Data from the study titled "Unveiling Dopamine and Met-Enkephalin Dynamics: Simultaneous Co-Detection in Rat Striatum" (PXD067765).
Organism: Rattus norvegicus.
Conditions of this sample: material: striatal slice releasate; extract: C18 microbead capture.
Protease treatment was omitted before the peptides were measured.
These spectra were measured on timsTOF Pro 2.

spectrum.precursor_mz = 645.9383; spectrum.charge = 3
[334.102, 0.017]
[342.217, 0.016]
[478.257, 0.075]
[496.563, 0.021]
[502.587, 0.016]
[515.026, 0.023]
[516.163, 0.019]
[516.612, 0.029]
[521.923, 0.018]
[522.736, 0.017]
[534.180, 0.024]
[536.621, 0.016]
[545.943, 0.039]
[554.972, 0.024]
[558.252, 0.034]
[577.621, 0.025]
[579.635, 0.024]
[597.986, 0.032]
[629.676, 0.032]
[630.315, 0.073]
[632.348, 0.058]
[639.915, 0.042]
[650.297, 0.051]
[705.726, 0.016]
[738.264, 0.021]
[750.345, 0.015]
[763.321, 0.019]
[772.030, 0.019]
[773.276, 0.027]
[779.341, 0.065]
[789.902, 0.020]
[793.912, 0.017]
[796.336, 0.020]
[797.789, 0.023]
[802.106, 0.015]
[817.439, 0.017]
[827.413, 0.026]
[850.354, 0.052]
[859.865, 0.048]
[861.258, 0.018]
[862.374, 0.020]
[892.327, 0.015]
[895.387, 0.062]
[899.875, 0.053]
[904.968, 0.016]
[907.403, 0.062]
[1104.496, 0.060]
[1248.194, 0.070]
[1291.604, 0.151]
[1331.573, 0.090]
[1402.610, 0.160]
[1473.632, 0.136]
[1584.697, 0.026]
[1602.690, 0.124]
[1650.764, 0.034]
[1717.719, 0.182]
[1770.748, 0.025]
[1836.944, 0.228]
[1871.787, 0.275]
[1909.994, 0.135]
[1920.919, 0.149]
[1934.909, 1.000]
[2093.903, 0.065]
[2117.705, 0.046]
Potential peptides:
1) M(ox)ADEAASEAHQEGDTRTT (99%)
PTMs: oxidation on M1; Monoisotopic mass: 1934.7912 Da; Error: +1.0 ppm; Measured neutral mass: 1934.793 Da
Fragment matches:
b3 334.102
y4 478.257
b5-H2O 516.163
y9++ 522.736
b5 534.180
y10++ 558.252
prec-H2O+++ 639.915
y6 650.297
y7 779.341
y16-H2O++ 850.354
b9 892.327
b17-H2O++ 899.875
y8 907.403
y12 1331.573
y13 1402.610
y14 1473.632
y15-H2O 1584.697
y15 1602.690
y16 1717.719
y17-H2O 1770.748